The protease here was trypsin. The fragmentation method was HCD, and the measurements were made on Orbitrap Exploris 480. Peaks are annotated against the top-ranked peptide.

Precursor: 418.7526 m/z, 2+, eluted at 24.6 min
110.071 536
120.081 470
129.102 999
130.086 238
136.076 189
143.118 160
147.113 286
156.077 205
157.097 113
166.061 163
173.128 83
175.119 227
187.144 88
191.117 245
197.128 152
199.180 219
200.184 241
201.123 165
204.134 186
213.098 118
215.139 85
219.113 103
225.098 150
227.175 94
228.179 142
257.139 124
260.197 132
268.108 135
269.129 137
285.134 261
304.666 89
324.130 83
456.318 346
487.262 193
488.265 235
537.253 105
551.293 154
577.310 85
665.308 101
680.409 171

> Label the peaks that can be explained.
a2	129.102
H immonium	110.071
y4	456.318
y1	147.113
y1-NH3	130.086
y6	680.409
y2	260.197
b2	157.097
b6	577.310

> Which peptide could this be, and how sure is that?
GVSHPVLK, probability 95%

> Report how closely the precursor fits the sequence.
The calculated m/z comes out at 418.7531, for an error of -1.1 ppm.

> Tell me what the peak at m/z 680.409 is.
The ion y6 gives the peak at m/z 680.409; it corresponds to the last 6 residues (SHPVLK), charge 1+.